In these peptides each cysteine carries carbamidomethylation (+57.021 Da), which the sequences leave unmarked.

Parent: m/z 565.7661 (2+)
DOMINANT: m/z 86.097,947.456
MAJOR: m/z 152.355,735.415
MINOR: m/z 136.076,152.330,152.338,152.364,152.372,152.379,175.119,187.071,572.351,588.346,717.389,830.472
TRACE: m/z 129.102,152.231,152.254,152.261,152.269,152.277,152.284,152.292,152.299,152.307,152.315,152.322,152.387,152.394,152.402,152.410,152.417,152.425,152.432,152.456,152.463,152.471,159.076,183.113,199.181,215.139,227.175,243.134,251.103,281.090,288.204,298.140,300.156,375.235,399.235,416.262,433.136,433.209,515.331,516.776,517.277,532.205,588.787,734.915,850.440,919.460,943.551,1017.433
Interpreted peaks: 175.12 (y(1)), 288.20 (y(2)), 416.26 (y(3)), 515.33 (y(4)), 572.35 (y(5)), 735.42 (y(6)), 850.44 (y(7)), 1017.43 (y(8)), 281.09 (b(2)), 399.24 (y(3)-NH3), 919.46 (y(8)-H3PO4), 183.11 (b(2)-H3PO4), 298.14 (b(3)-H3PO4), 516.78 (p-H3PO4^2), 86.10 (L/I immonium), 136.08 (Y immonium), 517.28 (p-H3PO4^2 13C)
Interpretation: LS[Phospho]DYGVQLR
Estimated confidence: 0.99
Next best: none found
Elemental formula: C46H76N13O18P | Error: +0.7 ppm | Share of listed intensity explained: 36% | Bonds covered: 8 of 8 | Precursor neutral mass: 1129.518 Da | Order taken from the database: none

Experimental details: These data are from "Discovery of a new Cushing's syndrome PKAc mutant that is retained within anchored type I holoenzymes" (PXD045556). Species listed for the study: Escherichia coli and Homo sapiens. Sample conditions: material: purified recombinant PKA catalytic subunit; genotype: PKAc W196G; method: nano-LC C18, Orbitrap Fusion, HCD DDA.